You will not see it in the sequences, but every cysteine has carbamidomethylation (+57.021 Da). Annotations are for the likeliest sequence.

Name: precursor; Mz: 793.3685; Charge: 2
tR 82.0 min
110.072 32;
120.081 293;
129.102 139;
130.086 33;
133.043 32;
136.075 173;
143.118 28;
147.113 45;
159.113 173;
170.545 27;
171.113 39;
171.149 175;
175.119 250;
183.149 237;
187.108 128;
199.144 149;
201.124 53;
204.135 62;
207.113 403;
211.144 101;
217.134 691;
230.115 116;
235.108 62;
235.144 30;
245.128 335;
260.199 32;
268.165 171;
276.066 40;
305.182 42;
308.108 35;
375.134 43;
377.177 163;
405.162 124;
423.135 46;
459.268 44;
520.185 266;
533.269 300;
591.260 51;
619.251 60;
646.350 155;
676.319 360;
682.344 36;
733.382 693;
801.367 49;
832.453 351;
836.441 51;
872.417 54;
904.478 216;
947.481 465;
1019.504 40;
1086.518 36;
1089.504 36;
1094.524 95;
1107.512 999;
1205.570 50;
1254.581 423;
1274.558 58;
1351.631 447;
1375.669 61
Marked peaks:
y1	175.12
y3	377.18
y5	533.27
y6	646.35
y7	733.38
y8	832.45
y9	947.48
y10	1107.51
y11	1254.58
y12	1351.63
y12++	676.32
b2	235.11
y10-H2O	1089.50
a2	207.11
int(LG-CO)	143.12
int(VS-CO)	159.11
int(LG)	171.11
int(VS)	187.11
int(SL)	201.12
int(FP-CO)	217.13
int(FP)	245.13
int(CD)	276.07
int(FC)	308.11
int(CDV)	375.13
int(PFC)	405.16
int(FCD)	423.14
int(PFCD)	520.19
int(PFCDV)	619.25
immonium F	120.08
immonium C(cam)	133.04
Best hit: SFPFCDVSLGVSDR
ID confidence: 0.99
Mods: only the fixed ones | Formula: C69H104N18O23S | Theoretical neutral mass: 1584.7242 Da | Matched intensity: 76% | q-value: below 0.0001 | Source protein: Fibronectin type III-like domain-containing protein (LOC543515, A0A3Q7EQN7) | Protein positions: 55-68 | Taxon: Solanum lycopersicum | Neutral mass: 1584.722 Da | Order taken from the database: S1-F2, G10-V11, S12-D13

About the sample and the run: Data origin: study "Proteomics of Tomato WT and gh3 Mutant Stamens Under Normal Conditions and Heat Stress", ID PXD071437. The sample under study is from Solanum lycopersicum. Experimental condition: strain: Micro-Tom; material: stamens from 10 mm floral buds. The digesting enzyme was trypsin. Data were collected on Q Exactive.